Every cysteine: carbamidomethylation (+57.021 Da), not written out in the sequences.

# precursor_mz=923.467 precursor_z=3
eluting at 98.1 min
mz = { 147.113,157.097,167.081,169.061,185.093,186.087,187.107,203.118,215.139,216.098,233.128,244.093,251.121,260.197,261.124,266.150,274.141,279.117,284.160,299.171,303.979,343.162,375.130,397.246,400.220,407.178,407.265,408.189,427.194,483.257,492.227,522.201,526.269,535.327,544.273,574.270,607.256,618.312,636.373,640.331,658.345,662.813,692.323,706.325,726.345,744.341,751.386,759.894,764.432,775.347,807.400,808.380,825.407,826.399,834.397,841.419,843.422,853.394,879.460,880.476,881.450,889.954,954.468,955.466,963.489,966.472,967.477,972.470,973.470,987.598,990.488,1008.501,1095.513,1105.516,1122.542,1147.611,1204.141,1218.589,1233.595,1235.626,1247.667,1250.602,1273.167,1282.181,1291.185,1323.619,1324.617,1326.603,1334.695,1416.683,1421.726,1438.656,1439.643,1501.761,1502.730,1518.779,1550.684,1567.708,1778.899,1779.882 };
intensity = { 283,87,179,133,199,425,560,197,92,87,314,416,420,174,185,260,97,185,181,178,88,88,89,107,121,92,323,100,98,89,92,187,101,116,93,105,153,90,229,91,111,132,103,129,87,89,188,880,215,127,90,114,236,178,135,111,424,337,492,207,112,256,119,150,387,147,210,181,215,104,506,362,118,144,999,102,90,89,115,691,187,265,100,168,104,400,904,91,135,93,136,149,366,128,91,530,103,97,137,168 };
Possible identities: {"GQLTTDQVFPYPSVLNEDQTQFLK": 0.99}
PTMs: none; Elemental formula: C125H190N30O41; Bond coverage: 19 of 23; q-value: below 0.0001; Measured neutral mass: 2767.379 Da; Order taken from the database: G1-Q2, T5-V8
Annotation:
- y(1), 147.113
- y(2), 260.197
- y(3), 407.265
- y(4), 535.327
- y(5), 636.373
- y(6), 764.432
- y(7), 879.460
- y(8), 1008.501
- y(9), 1122.542
- y(10), 1235.626
- y(10)++, 618.312
- y(11), 1334.695
- y(12), 1421.726
- y(13), 1518.779
- y(13)++, 759.894
- y(14)++, 841.419
- y(15), 1778.899
- y(15)++, 889.954
- y(16)++, 963.489
- b(2), 186.087
- b(3), 299.171
- b(4), 400.220
- b(8), 843.422
- b(9), 990.488
- b(11), 1250.602
- y(9)-NH3, 1105.516
- y(10)-NH3, 1218.589
- y(13)-NH3, 1501.761
- y(13)-NH3++, 751.386
- b(2)-NH3, 169.061
- b(5)-H2O, 483.257
- b(7)-H2O, 726.345
- b(8)-H2O, 825.407
- b(8)-NH3, 826.399
- b(9)-H2O, 972.470
- b(9)-NH3, 973.470
- b(13)-H2O, 1416.683
- PS-CO internal, 157.097
- PS-H2O internal, 167.081
- PS internal, 185.093
- SV internal, 187.107
- LT internal, 215.139
- DQ-CO internal, 216.098
- PY-CO internal, 233.128
- DQ internal, 244.093
- PY internal, 261.124
- PSV-H2O internal, 266.150
- PSV internal, 284.160
- DQV internal, 343.162
- PSVL internal, 397.246
- FPY internal, 408.189
- PYPSV internal, 544.273
- PSVLNE internal, 640.331
Looks chimeric with: FMQDPMEIFVDDETK [z=2] - b(2) 279.117, b(3) 407.178, y(4) 492.227, b(4) 522.201, y(5) 607.256, y(6) 706.325, y(7) 853.394, y(8) 966.472, y(9) 1095.513, y(11) 1323.619

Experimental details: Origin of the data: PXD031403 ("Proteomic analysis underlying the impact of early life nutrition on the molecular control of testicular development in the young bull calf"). The sample was obtained from Bos taurus. Digestion protease: trypsin. Fragmentation was carried out by HCD, with Q Exactive as the instrument.